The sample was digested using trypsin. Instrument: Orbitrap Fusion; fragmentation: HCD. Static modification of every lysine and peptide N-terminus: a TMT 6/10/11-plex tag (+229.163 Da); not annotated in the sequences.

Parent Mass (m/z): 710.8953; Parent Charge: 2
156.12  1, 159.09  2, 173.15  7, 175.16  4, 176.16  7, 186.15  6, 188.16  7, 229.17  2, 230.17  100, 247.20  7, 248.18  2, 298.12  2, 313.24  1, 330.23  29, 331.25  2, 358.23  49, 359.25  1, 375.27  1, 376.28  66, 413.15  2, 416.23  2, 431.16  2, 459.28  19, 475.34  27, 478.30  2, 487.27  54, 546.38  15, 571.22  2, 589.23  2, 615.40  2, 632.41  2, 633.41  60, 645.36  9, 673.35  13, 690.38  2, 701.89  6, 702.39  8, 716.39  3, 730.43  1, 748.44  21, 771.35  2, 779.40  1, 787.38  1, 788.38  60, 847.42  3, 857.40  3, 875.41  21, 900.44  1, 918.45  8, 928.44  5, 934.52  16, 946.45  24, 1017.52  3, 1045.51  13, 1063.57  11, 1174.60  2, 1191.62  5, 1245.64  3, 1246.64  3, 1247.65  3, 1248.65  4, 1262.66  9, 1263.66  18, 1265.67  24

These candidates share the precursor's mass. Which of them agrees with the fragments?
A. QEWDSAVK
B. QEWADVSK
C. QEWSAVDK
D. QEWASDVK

Best fit: A

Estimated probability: 0.99
Peak assignments: 159.09 -> immonium W; 230.17 -> tag ion; 330.23 -> a(1); 358.23 -> b(1); 359.25 -> y(1)-NH3; 376.28 -> y(1); 413.15 -> int EWD-H2O; 431.16 -> int EWD; 459.28 -> a(2); 475.34 -> y(2); 487.27 -> b(2); 546.38 -> y(3); 615.40 -> y(4)-H2O; 633.41 -> y(4); 645.36 -> a(3); 673.35 -> b(3); 701.89 -> precursor-H2O++; 702.39 -> precursor-NH3++; 730.43 -> y(5)-H2O; 748.44 -> y(5); 771.35 -> b(4)-NH3; 788.38 -> b(4); 847.42 -> a(5); 857.40 -> b(5)-H2O; 875.41 -> b(5); 918.45 -> a(6); 928.44 -> b(6)-H2O; 934.52 -> y(6); 946.45 -> b(6); 1017.52 -> a(7); 1045.51 -> b(7); 1063.57 -> y(7)